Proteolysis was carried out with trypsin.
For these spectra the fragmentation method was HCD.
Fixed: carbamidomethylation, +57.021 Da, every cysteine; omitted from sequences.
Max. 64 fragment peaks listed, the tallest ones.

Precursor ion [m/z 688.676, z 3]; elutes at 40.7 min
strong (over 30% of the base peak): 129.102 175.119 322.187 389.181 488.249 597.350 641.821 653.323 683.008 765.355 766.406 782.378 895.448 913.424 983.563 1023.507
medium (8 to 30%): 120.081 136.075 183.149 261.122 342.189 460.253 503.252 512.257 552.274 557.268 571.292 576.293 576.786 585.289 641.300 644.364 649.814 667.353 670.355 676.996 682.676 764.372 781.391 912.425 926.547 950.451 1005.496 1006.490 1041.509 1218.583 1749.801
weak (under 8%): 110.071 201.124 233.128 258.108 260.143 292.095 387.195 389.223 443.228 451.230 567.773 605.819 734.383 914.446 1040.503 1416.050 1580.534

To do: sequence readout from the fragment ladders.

Taking the precursor at m/z 688.676 with its charge of 3+, we get a neutral mass of 2063.006 Da.

The y ladder begins at 19.018 (water plus a proton) and is read from the C-terminus:
y1 175.119: +156.101 = R
y2 322.187: +147.068 = F
y3 451.230: +129.043 = E
y4 552.274: +101.044 = T
y5 653.323: +101.049 = T
y6 766.406: +113.083 = L/I
y7 895.448: +129.042 = E
y8 1023.507: +128.059 = Q
Going from the last y ion to the whole peptide (MH+): 1040.51 = an unresolved gap

We read the b series from the N-terminus, starting from a proton (1.007):
b ion 342.189: +341.182 = an unresolved gap
b ion 667.353: +325.164 = an unresolved gap
b ion 782.378: +115.025 = D
b ion 913.424: +131.046 = M
b ion 1041.509: +128.085 = K

These steps get as far as (341.182 Da)(325.164 Da)DMKQELTTEFR, leaving the gaps open. L is written for L/I.

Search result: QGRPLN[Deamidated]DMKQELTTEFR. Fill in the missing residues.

QGR weighs 341.181, for the gap of 341.182.
PLN[Deamidated] weighs 325.164, for the gap of 325.164.
The peptide's calculated mass is 2063.011 Da.

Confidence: 95%
Ions assigned: 175.119 = y1, 322.187 = y2, 451.230 = y3, 552.274 = y4, 653.323 = y5, 766.406 = y6, 895.448 = y7, 1023.507 = y8, 512.257 = y8^2, 641.821 = y10^2, 342.189 = b3, 667.353 = b6, 782.378 = b7, 913.424 = b8, 1041.509 = b9, 585.289 = b10^2, 649.814 = b11^2, 1005.496 = y8-H2O, 1006.490 = y8-NH3, 503.252 = y8-H2O^2, 764.372 = b7-H2O, 765.355 = b7-NH3, 576.293 = b10-H2O^2, 576.786 = b10-NH3^2, 641.300 = b11-NH3^2, 682.676 = precursor-H2O^3, 683.008 = precursor-NH3^3, 258.108 = internal QE, 260.143 = internal MK, 120.081 = Imm-F